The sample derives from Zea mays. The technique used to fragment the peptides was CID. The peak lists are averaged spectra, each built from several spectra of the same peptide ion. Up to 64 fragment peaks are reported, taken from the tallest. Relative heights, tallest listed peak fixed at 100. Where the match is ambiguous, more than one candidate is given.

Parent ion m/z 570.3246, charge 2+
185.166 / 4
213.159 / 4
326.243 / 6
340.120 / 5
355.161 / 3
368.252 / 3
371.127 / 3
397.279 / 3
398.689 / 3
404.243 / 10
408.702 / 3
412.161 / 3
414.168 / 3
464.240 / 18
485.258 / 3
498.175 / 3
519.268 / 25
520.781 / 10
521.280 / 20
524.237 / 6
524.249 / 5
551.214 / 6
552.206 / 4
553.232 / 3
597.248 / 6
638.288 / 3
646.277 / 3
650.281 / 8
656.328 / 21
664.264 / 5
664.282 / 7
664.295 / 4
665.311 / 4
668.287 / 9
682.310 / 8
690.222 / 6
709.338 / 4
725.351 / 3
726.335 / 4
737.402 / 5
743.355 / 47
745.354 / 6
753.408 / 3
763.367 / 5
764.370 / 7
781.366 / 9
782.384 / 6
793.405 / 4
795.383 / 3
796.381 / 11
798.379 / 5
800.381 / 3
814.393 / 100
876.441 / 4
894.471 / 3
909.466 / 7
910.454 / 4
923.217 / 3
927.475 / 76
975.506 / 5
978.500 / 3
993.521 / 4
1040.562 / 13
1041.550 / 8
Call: VLIASHDGTVK
Estimated probability: 99%
Molecular formula: C50H86N14O16
Calculated mass: 1138.6346 Da
Order taken from the database: none
Fragment matches: a2+ (185.166), b2+ (213.159), b3+ (326.243), int. SHD (340.120), b4+ (397.279), y8-H2O++ (398.689), y4+ (404.243), y9++ (464.240), y5+ (519.268), y10++ (520.781), y6+ (656.328), y7-H2O+ (725.351), y7-NH3+ (726.335), y7+ (743.355), b8+ (793.405), y8-H2O+ (796.381), y8+ (814.393), b9-H2O+ (876.441), b9+ (894.471), y9-H2O+ (909.466), y9-NH3+ (910.454), y9+ (927.475), b10-H2O+ (975.506), b10+ (993.521), y10+ (1040.562), y10+ isotope (1041.550)